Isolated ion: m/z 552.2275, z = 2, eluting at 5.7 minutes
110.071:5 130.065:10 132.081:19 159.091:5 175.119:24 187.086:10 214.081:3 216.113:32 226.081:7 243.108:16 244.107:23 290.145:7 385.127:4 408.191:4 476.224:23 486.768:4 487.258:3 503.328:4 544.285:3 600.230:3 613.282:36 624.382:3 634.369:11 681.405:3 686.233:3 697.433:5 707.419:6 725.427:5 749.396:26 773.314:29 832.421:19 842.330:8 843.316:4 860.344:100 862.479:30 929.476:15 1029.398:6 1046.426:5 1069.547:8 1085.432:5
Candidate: GWSC[+57.0215]HWDR (99%)
Modified residues: carbamidomethylation on C4
Theoretical neutral mass: 1102.4403 Da
Backbone bonds with an ion: 7 of 7
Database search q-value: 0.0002
Precursor neutral mass: 1102.440 Da
Order taken from the database: none
Ion assignments: 110.071 imm H, 159.091 imm W, 175.119 y1+, 216.113 a2+, 244.107 b2+, 290.145 y2+, 385.127 SC[+57.0215]H internal, 476.224 y3+, 613.282 y4+, 773.314 y5+, 842.330 y6-H2O+, 843.316 y6-NH3+, 860.344 y6+, 1029.398 y7-NH3+, 1046.426 y7+
Probably co-isolated: NQIDMSLKR (2+), giving 243.108 b2+, 503.328 y4+, 634.369 y5+, 749.396 y6+, 862.479 y7+

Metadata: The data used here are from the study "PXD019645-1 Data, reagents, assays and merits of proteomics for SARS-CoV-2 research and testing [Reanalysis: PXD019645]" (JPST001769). The protease used was trypsin. Which instrument? Orbitrap Fusion Lumos.